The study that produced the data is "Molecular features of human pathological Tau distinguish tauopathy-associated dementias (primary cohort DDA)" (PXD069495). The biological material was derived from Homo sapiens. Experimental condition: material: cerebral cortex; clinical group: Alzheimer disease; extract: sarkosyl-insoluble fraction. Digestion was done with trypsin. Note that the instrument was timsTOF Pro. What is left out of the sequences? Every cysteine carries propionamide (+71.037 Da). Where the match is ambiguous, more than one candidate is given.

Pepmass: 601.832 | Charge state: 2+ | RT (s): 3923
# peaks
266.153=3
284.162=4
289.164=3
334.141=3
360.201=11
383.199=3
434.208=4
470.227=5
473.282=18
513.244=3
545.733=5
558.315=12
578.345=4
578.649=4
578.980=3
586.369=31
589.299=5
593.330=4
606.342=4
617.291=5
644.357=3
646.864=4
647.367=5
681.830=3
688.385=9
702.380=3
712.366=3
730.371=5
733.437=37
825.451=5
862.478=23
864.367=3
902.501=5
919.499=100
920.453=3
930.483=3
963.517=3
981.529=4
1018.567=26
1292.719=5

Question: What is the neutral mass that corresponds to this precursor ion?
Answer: Applying (m/z − 1.00728) × 2 yields 1201.649 Da.

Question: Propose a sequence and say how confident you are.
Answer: SPVGEFLLAGGR
Estimated probability: 0.99

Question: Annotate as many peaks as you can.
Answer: 266.15: b3-H2O; 284.16: b3; 289.16: y3; 334.14: int(GEF); 360.20: y4; 470.23: b5; 473.28: y5; 558.32: y11^2; 586.37: y6; 589.30: a6; 617.29: b6; 702.38: a7; 712.37: b7-H2O; 730.37: b7; 733.44: y7; 825.45: b8-H2O; 862.48: y8; 919.50: y9; 1018.57: y10

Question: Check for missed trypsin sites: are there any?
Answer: Missed cleavages: none.